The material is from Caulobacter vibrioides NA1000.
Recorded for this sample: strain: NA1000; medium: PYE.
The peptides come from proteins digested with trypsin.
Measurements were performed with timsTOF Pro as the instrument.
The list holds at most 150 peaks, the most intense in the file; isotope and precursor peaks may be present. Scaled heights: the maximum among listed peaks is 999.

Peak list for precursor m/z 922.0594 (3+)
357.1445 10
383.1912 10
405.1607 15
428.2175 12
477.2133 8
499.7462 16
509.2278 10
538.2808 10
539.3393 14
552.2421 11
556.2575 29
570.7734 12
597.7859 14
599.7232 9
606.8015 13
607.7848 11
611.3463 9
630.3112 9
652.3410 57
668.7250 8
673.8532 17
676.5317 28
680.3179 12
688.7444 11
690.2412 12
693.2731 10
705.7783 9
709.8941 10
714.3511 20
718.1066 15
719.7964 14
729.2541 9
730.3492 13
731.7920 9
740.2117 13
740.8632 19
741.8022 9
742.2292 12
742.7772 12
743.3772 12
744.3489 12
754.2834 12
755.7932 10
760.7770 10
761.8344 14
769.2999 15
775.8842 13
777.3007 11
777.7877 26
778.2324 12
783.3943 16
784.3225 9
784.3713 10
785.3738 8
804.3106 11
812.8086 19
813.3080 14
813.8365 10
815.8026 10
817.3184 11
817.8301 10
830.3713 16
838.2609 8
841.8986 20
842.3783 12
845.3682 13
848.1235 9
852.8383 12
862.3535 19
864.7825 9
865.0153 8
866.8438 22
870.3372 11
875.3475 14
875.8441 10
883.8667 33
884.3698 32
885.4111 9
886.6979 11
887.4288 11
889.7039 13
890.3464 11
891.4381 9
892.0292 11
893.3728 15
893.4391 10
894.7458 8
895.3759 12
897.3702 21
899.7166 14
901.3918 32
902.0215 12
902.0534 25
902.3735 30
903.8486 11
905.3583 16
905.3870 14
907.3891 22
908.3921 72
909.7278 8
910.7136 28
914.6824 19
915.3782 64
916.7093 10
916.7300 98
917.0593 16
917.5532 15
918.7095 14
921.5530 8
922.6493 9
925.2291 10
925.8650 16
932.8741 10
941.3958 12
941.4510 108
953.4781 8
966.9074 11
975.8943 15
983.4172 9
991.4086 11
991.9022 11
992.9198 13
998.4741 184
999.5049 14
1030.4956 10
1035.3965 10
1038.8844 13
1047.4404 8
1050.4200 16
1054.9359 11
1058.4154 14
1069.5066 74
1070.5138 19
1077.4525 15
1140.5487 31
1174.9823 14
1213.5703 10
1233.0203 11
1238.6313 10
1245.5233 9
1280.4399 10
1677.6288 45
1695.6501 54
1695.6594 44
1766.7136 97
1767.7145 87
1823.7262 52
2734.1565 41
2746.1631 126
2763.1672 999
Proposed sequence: VDVNQGTTDVDSPTAAAAGGTMNYVTR + an iron(III) ion in place of three protons (+52.911 Da) (site open) (tentative)
Neutral mass: 2763.156 Da
Peak assignments: y5 = 652.3410, y6 = 783.3943, y8 = 941.4510, y9 = 998.4741, y9++ = 499.7462, y10 = 1069.5066, y11 = 1140.5487, y11++ = 570.7734, y15++ = 740.8632, y16++ = 784.3713, y17++ = 841.8986, y18++ = 891.4381, b4 = 428.2175, b7 = 714.3511, b17 = 1695.6594, b18 = 1766.7136, b19 = 1823.7262, y6-H2O++ = 383.1912, y12-NH3++ = 597.7859, b17-H2O = 1677.6288, y10 iso1 = 1070.5138, b18 iso1 = 1767.7145